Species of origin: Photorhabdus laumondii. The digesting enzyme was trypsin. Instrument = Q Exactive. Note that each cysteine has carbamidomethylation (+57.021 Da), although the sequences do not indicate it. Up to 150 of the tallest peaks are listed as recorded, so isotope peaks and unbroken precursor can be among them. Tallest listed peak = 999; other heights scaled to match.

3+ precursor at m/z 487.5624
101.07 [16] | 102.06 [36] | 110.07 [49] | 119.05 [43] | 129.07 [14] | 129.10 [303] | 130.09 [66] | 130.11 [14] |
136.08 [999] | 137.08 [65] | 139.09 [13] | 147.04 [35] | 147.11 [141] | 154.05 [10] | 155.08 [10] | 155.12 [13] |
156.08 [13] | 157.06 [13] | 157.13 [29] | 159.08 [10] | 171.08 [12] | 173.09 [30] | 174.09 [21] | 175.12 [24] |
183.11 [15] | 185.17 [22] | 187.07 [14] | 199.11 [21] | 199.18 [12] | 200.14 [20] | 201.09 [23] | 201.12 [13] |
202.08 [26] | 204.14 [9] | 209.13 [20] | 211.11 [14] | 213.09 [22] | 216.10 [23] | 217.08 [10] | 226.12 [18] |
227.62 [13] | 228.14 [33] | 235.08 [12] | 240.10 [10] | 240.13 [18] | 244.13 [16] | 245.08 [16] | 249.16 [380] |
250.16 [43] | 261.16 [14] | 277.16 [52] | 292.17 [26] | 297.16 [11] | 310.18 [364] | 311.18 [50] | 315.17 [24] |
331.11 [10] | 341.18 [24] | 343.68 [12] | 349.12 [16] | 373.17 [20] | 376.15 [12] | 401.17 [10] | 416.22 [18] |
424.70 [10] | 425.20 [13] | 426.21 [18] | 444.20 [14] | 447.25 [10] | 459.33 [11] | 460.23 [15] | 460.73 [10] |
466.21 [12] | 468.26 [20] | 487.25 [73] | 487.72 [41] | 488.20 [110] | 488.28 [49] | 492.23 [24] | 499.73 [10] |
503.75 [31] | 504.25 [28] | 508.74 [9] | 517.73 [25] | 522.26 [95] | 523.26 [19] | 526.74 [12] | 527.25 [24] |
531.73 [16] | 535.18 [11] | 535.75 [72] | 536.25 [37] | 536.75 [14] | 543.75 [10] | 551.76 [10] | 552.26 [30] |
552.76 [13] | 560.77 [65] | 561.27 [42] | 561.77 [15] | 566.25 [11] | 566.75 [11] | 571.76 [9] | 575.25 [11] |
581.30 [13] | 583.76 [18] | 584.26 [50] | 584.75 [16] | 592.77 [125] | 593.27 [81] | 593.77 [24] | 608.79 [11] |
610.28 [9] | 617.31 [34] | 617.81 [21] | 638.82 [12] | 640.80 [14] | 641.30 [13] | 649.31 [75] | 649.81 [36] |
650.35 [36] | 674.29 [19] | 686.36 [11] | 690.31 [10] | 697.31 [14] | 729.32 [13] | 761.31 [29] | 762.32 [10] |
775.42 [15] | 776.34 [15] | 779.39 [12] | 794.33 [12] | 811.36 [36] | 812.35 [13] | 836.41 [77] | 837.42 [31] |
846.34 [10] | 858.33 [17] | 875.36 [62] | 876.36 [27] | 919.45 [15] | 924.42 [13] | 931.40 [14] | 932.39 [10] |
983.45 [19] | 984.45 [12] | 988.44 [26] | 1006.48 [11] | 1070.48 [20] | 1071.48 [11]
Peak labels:
mz,ion
147.11,y1
310.18,y2
425.20,y3
522.26,y4
650.35,y5
779.39,y6
836.41,y7
983.45,y8
492.23,y8++
1070.48,y9
535.75,y9++
592.77,y10++
649.31,y11++
277.16,b2
129.10,y1-H2O
130.09,y1-NH3
292.17,y2-H2O
504.25,y4-H2O
919.45,y8-CH4SO
460.23,y8-CH4SO++
1006.48,y9-CH4SO
503.75,y9-CH4SO++
526.74,y9-H2O++
560.77,y10-CH4SO++
583.76,y10-H2O++
584.26,y10-NH3++
617.31,y11-CH4SO++
640.80,y11-NH3++
561.27,b5-CH4SO
249.16,a2
159.08,int. GE-CO
174.09,int. NS-CO
187.07,int. GE
200.14,int. LN-CO
202.08,int. NS
213.09,int. PD
228.14,int. LN
235.08,int. SM(ox)
297.16,int. LNS-H2O
315.17,int. LNS
331.11,int. NSM(ox)-H2O
341.18,int. KPD
349.12,int. NSM(ox)
376.15,int. PDY
102.06,imm E
136.08,imm Y
130.11,y1-H2O iso1
137.08,imm Y iso1
250.16,a2 iso1
311.18,y2 iso1
460.73,y8-CH4SO++ iso1
523.26,y4 iso1
536.25,y9++ iso1
536.75,y9++ iso2
584.75,y10-NH3++ iso1
593.27,y10++ iso1
593.77,y10++ iso2
617.81,y11-CH4SO++ iso1
641.30,y11-NH3++ iso1
649.81,y11++ iso1
837.42,y7 iso1
984.45,y8 iso1
1071.48,y9 iso1
Hits: {"YLNSM(ox)GEKPDYK": "99%"}
Modifications: oxidation on M5
Molecular formula: C64H97N15O22S
Calculated monoisotopic mass: 1459.6653 Da
Precursor error: +0.0 ppm
Backbone bonds with an ion: 11 of 11
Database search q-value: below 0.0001
Protein: Outer membrane protein assembly factor BamA (bamA, Q7N8N9)
Protein positions: 548-559
Protein's organism: Photorhabdus laumondii
Neutral mass: 1459.665 Da
Residues the ladder does not order: none